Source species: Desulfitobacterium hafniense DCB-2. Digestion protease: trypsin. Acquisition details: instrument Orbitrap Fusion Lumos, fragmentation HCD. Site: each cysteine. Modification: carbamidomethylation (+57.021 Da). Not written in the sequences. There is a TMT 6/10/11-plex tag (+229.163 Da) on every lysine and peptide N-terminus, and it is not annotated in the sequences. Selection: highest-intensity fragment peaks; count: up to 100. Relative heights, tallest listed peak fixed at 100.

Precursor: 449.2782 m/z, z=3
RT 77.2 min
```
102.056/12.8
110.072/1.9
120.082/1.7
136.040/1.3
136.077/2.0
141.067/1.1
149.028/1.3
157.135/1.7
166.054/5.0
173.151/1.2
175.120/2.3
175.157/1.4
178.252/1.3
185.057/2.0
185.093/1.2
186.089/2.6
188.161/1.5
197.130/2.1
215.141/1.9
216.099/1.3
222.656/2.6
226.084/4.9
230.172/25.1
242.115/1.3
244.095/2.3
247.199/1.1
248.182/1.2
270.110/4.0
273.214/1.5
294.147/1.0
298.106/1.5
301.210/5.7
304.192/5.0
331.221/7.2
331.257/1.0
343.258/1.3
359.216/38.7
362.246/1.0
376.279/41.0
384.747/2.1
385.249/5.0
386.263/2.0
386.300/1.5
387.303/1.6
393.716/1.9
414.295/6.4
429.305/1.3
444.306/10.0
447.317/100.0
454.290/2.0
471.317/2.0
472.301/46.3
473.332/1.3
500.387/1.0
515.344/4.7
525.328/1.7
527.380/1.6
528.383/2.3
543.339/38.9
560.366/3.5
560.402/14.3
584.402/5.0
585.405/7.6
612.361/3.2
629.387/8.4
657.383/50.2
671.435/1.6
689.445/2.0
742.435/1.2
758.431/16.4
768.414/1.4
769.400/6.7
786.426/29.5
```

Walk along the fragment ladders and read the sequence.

Converting the precursor at m/z 449.2782 (3+) to neutral mass gives 1344.813 Da.

y series read C-terminus first; origin at water plus a proton (19.018):
y1 376.279: +357.261 = K(+229.16)
y2 447.317: +71.038 = A
y3 560.402: +113.085 = L/I
y4 689.445: +129.043 = E
What is left from the last y ion to MH+: 656.38 = a gap that this step does not resolve

The b ladder begins at 1.007 (a proton) and is read from the N-terminus:
b1 359.216: +358.209 = E with the terminal +229.16
b2 472.301: +113.085 = L/I
b3 543.339: +71.038 = A
b4 657.383: +114.044 = N
b5 786.426: +129.043 = E
From: last b ion; to: whole peptide (MH+ - H2O); difference: 541.38 = a gap that this step does not resolve

EIANELAK, calculated mass 1344.802 Da, is the peptide that was matched. Note that the steps do not separate L from I.

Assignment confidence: 99%
Assigned peaks: y2 = 447.317, b4 = 657.383, b2 = 472.301, y1 = 376.279, b3 = 543.339, b1 = 359.216, b5 = 786.426, cleaved tag = 230.172, a5 = 758.431, y3 = 560.402, imm(E) = 102.056, a2 = 444.306, a4 = 629.387, a1 = 331.221, b5-NH3 = 769.400, internal NE-H2O = 226.084, a3 = 515.344, internal AN = 186.089, internal NE = 244.095, y4 = 689.445, b2-H2O = 454.290, b3-H2O = 525.328, y4-H2O = 671.435, b5-H2O = 768.414, internal NE-CO = 216.099, y2-H2O = 429.305